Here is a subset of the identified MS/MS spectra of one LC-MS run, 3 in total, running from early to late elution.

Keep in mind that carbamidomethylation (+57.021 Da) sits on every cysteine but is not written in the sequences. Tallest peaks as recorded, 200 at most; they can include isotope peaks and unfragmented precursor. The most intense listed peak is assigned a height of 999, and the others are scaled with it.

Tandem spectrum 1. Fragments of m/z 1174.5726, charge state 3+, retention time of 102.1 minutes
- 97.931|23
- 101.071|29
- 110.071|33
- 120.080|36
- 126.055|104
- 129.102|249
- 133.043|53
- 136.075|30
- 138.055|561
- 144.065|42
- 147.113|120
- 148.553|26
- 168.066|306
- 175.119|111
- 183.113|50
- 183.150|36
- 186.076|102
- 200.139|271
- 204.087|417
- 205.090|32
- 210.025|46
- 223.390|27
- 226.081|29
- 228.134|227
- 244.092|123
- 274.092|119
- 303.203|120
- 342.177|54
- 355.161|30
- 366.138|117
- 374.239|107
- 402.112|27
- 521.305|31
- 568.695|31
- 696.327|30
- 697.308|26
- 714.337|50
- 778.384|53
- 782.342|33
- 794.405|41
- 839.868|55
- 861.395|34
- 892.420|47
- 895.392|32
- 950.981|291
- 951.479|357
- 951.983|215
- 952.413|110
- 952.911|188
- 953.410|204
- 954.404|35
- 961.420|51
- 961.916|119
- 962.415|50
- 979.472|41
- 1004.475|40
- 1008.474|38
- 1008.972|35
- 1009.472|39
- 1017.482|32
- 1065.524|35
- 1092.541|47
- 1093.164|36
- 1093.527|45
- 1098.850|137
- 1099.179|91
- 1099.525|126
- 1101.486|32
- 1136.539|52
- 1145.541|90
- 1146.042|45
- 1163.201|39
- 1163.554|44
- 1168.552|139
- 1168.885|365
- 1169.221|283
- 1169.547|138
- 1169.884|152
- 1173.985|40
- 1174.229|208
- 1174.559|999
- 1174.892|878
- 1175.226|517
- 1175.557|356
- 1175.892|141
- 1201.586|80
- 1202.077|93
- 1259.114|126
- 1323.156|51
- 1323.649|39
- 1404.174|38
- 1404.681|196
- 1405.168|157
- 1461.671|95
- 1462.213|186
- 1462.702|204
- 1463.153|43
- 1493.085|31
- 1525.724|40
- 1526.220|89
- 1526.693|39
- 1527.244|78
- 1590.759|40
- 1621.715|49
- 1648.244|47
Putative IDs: {"NLNEKDYELLCLDGTRKPVEEYANCHLAR via the M+1 peak": "90%"}
Labelled peaks:
110.071 → H immonium
133.043 → C(cam) immonium
136.075 → Y immonium
175.119 → y1
200.139 → a2
228.134 → b2
342.177 → b3
696.327 → b6-H2O
697.308 → b6-NH3
714.337 → b6
950.981 → y16 2+
951.479 → y16 2+ isotope
951.983 → y16 2+ 2nd isotope
1004.475 → y8
1008.474 → y17 2+
1008.972 → y17 2+ isotope
1009.472 → y17 2+ 2nd isotope
1136.539 → y19-NH3 2+
1168.552 → p-NH3 3+
1168.885 → p-NH3 3+ isotope
1169.221 → p-NH3 3+ 2nd isotope
1169.547 → p-NH3 3+ 3rd isotope
1174.229 → p 3+
1174.559 → p 3+ isotope
1174.892 → p 3+ 2nd isotope
1175.226 → p 3+ 3rd isotope
1201.586 → y20 2+
1202.077 → y20 2+ isotope
1259.114 → b21 2+
1404.174 → y23 2+
1404.681 → y23 2+ isotope
1461.671 → y24 2+
1525.724 → y25 2+
1526.220 → y25 2+ isotope

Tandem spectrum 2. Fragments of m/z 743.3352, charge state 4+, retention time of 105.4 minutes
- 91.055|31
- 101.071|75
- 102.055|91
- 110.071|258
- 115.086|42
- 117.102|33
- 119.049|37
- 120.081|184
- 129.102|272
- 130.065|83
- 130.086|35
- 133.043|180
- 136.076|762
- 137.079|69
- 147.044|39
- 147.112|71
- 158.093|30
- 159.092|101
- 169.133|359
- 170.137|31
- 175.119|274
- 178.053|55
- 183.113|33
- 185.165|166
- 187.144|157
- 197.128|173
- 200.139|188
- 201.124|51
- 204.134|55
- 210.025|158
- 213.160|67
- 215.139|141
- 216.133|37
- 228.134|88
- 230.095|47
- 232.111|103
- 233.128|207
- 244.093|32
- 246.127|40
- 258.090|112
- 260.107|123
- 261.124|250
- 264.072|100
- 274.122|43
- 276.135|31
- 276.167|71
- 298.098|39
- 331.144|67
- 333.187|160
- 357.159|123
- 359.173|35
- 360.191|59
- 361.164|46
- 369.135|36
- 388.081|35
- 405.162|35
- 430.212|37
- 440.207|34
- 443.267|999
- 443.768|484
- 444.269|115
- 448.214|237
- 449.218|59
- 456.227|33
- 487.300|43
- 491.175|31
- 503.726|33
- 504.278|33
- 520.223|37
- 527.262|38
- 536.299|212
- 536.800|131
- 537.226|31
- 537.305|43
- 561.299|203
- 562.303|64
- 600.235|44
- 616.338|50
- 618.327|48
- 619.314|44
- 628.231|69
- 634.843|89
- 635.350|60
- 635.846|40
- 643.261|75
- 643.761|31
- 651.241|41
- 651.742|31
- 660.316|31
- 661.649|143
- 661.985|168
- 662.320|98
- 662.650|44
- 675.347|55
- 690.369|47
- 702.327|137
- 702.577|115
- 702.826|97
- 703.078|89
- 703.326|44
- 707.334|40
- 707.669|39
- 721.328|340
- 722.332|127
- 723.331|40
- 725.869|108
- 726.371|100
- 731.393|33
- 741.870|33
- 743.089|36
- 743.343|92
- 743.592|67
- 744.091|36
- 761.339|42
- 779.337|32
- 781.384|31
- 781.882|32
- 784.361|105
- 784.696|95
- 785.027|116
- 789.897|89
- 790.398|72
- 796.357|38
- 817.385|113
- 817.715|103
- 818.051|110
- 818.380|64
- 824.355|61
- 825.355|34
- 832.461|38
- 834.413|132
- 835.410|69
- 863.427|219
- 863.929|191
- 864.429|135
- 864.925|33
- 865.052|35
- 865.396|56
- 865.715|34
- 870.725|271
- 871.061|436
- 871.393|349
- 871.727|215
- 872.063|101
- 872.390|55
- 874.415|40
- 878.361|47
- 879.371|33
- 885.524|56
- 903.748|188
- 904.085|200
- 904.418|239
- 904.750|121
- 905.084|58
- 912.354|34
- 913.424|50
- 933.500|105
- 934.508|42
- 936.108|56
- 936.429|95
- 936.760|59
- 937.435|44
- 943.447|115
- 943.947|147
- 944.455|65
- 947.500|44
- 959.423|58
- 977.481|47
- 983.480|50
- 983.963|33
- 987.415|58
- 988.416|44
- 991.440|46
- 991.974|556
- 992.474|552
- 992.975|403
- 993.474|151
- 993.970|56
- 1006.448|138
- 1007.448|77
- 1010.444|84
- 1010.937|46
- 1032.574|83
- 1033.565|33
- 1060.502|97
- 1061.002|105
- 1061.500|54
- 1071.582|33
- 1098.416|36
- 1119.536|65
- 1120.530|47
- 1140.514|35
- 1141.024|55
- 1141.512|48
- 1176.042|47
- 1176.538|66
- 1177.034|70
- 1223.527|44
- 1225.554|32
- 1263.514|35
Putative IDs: {"YPVCVACHPCFQTYDADLREQALR via the M+1 peak": "90%"}
Labelled peaks:
101.071 → Q immonium
102.055 → E immonium
110.071 → H immonium
120.081 → F immonium
133.043 → C(cam) immonium
136.076 → Y immonium
137.079 → Y immonium isotope
158.093 → y1-NH3
169.133 → int PV-CO
170.137 → int PV-CO isotope
175.119 → y1
197.128 → int PV
230.095 → int PC-CO
232.111 → int VC-CO
233.128 → a2
258.090 → int PC
260.107 → int VC
261.124 → b2
276.135 → int FQ
298.098 → int CH
331.144 → int CVA
357.159 → int PVC
359.173 → int VCV
360.191 → b3
369.135 → int ACH
405.162 → int PCF
430.212 → int VCVA
443.267 → y7 2+
443.768 → y7 2+ isotope
444.269 → y7 2+ 2nd isotope
456.227 → int PVCV
487.300 → y4
491.175 → int CVAC
520.223 → b4
527.262 → int PVCVA
536.299 → y9 2+
536.800 → y9 2+ isotope
537.305 → y9 2+ 2nd isotope
616.338 → y5
661.649 → y16 3+
661.985 → y16 3+ isotope
662.320 → y16 3+ 2nd isotope
662.650 → y16 3+ 3rd isotope
675.347 → y11 2+
702.327 → y23 4+
702.577 → y23 4+ isotope
702.826 → y23 4+ 2nd isotope
703.078 → y23 4+ 3rd isotope
707.334 → y17 3+
707.669 → y17 3+ isotope
725.869 → y12 2+
726.371 → y12 2+ isotope
743.089 → p 4+
743.343 → p 4+ isotope
743.592 → p 4+ 2nd isotope
781.384 → y13-NH3 2+
781.882 → y13-NH3 2+ isotope
784.361 → y19 3+
784.696 → y19 3+ isotope
785.027 → y19 3+ 2nd isotope
789.897 → y13 2+
790.398 → y13 2+ isotope
817.385 → y20 3+
817.715 → y20 3+ isotope
818.051 → y20 3+ 2nd isotope
818.380 → y20 3+ 3rd isotope
863.427 → y14 2+
863.929 → y14 2+ isotope
864.429 → y14 2+ 2nd isotope
864.925 → y14 2+ 3rd isotope
870.725 → y21 3+
871.061 → y21 3+ isotope
871.393 → y21 3+ 2nd isotope
871.727 → y21 3+ 3rd isotope
885.524 → y7
903.748 → y22 3+
904.085 → y22 3+ isotope
904.418 → y22 3+ 2nd isotope
904.750 → y22 3+ 3rd isotope
936.108 → y23 3+
943.447 → y15 2+
943.947 → y15 2+ isotope
944.455 → y15 2+ 2nd isotope
959.423 → a8
987.415 → b8
988.416 → b8 isotope
991.974 → y16 2+
992.474 → y16 2+ isotope
992.975 → y16 2+ 2nd isotope
993.474 → y16 2+ 3rd isotope
1060.502 → y17 2+
1061.002 → y17 2+ isotope
1061.500 → y17 2+ 2nd isotope
1071.582 → y9
1140.514 → y18 2+
1141.024 → y18 2+ isotope
1176.042 → y19 2+
1176.538 → y19 2+ isotope
1177.034 → y19 2+ 2nd isotope

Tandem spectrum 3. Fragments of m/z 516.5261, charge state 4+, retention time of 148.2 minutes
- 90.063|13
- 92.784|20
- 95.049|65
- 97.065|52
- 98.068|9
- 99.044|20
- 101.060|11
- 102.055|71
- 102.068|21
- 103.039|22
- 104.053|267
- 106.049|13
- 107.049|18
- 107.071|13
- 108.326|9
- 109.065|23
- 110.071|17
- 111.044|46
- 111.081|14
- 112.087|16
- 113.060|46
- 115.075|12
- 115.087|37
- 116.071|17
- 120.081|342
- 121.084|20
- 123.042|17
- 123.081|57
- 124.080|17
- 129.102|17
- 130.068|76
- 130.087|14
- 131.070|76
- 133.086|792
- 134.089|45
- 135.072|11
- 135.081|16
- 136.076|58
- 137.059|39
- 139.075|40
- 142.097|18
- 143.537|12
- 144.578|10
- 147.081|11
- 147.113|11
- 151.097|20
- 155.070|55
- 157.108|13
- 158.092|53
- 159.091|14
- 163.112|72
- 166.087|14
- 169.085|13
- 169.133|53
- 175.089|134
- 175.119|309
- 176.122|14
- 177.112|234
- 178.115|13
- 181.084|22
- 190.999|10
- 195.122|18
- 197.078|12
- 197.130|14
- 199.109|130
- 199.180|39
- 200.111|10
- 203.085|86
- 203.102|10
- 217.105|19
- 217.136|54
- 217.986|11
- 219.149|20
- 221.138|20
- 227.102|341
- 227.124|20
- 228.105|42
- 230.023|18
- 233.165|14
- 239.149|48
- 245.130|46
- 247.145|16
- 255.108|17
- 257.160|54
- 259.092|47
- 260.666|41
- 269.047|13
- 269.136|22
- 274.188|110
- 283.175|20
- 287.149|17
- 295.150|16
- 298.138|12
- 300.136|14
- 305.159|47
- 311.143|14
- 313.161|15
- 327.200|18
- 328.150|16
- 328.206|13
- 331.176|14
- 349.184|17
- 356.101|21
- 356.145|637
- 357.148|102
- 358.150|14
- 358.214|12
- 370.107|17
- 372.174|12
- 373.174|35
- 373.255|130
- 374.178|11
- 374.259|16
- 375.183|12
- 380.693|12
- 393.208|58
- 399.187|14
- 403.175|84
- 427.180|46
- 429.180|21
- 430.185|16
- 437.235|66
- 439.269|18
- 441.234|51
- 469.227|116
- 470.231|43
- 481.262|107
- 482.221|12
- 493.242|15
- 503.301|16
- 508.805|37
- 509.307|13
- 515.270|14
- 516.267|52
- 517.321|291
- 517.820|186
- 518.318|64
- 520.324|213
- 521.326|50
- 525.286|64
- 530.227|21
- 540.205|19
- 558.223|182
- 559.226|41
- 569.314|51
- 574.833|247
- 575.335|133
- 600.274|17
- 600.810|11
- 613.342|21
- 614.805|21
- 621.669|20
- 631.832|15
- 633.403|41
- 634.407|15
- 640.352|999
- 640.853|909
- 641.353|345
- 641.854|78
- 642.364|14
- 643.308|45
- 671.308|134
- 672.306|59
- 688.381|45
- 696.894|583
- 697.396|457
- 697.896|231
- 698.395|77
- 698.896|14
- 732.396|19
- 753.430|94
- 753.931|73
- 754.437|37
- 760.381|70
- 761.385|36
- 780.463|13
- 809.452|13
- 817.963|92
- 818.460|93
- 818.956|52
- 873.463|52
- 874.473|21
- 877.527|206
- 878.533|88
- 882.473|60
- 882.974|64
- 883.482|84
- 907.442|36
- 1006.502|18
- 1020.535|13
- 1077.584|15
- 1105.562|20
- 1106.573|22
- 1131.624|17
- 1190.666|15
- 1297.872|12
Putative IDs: {"MAPEEIIMDRPFLFVVR": "99%"}
Labelled peaks:
102.055 → E immonium
104.053 → M immonium
112.087 → R-NH3 immonium
120.081 → F immonium
121.084 → F immonium isotope
157.108 → y1-H2O
158.092 → y1-NH3
175.089 → a2
175.119 → y1
176.122 → y1 isotope
199.109 → int PE-CO
200.111 → int PE-CO isotope
203.085 → b2
217.136 → int IM-CO
219.149 → int FV-CO
227.102 → int PE
228.105 → int PE isotope
245.130 → int IM
247.145 → int FV
257.160 → y2-NH3
259.092 → int EE
260.666 → y4 2+
274.188 → y2
298.138 → int APE
300.136 → b3
356.145 → int PEE
357.148 → int PEE isotope
358.150 → int PEE 2nd isotope
358.214 → int IIM
372.174 → int EEI
373.255 → y3
374.259 → y3 isotope
403.175 → int MDR
427.180 → int APEE
429.180 → b4
439.269 → y7 2+
469.227 → int PEEI
470.231 → int PEEI isotope
503.301 → y4-NH3
508.805 → y8-NH3 2+
509.307 → y8-NH3 2+ isotope
520.324 → y4
521.326 → y4 isotope
530.227 → a5
558.223 → b5
559.226 → b5 isotope
574.833 → y9 2+
575.335 → y9 2+ isotope
633.403 → y5
634.407 → y5 isotope
640.352 → y10 2+
640.853 → y10 2+ isotope
641.353 → y10 2+ 2nd isotope
641.854 → y10 2+ 3rd isotope
643.308 → a6
671.308 → b6
672.306 → b6 isotope
688.381 → y11-NH3 2+
696.894 → y11 2+
697.396 → y11 2+ isotope
697.896 → y11 2+ 2nd isotope
698.395 → y11 2+ 3rd isotope
753.430 → y12 2+
753.931 → y12 2+ isotope
754.437 → y12 2+ 2nd isotope
809.452 → y13-NH3 2+
817.963 → y13 2+
818.460 → y13 2+ isotope
818.956 → y13 2+ 2nd isotope
877.527 → y7
878.533 → y7 isotope
882.473 → y14 2+
882.974 → y14 2+ isotope
883.482 → y14 2+ 2nd isotope
1131.624 → y9-NH3

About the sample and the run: Sample from Homo sapiens. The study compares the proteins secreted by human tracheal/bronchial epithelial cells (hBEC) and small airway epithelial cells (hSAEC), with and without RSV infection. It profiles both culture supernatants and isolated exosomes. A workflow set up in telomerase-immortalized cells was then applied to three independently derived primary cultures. Protease for the digest: trypsin. Note that fragmentation was by HCD.